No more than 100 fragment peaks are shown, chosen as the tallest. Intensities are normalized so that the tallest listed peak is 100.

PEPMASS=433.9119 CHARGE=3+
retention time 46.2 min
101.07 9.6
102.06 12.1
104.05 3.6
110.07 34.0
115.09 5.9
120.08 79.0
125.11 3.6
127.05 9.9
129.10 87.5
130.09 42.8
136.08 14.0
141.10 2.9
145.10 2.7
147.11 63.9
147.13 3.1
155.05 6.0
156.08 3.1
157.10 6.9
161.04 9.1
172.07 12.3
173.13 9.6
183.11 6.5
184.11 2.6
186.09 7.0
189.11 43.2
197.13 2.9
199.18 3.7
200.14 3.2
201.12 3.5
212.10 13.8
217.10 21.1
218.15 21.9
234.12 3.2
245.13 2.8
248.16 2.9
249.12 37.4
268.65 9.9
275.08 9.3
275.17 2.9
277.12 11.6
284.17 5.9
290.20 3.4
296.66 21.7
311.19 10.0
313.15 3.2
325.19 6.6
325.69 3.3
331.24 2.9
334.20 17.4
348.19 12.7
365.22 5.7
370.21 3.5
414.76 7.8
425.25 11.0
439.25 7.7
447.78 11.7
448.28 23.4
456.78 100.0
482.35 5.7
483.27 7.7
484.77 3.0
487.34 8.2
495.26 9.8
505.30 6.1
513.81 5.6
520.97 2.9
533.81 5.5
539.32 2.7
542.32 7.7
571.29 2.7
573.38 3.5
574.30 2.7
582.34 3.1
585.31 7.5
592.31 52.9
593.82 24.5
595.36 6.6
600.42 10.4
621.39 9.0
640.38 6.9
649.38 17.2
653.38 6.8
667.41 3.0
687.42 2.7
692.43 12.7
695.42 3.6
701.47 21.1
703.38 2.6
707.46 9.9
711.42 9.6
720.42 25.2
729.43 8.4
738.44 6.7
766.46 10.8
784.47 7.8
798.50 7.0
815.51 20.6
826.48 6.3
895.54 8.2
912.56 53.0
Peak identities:
147.11 y1+
218.15 y2+
331.24 y3+
487.34 y4+
600.42 y5+
701.47 y6+
815.51 y7+
912.56 y8+
456.78 y8++
513.81 y9++
542.32 y10++
593.82 y11++
217.10 b2+
129.10 y1-H2O+
130.09 y1-NH3+
200.14 y2-H2O+
201.12 y2-NH3+
798.50 y7-NH3+
895.54 y8-NH3+
447.78 y8-H2O++
448.28 y8-NH3++
533.81 y10-NH3++
585.31 y11-NH3++
189.11 a2+
275.08 int(CGN)
313.15 int(PNT)
582.34 int(PNTLR)
695.42 int(PNTLRL)
Best match: LCGNPNTLRLAK
P(correct): 99%
Modifications: none; Chemical formula: C55H98N18O16S; Calculated monoisotopic mass: 1298.7129 Da; Mass error: +0.8 ppm; Intensity explained: 47%; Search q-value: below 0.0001; From protein: Tubulin-specific chaperone C (Tbcc, Q8VCN9); Taxon: Mus musculus; Observed mass: 1298.714 Da; Order taken from the database: none

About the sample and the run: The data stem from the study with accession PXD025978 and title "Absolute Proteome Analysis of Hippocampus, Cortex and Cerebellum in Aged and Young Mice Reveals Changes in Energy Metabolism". Sample: Mus musculus. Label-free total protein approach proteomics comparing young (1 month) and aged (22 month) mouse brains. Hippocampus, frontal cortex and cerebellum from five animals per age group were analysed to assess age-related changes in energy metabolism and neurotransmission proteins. Sample conditions: strain: C57BL/10J; extract: SDS lysate, MED FASP LysC and trypsin digest. Digestion of the proteins employed trypsin. How were the spectra acquired? On Q Exactive HF, using HCD.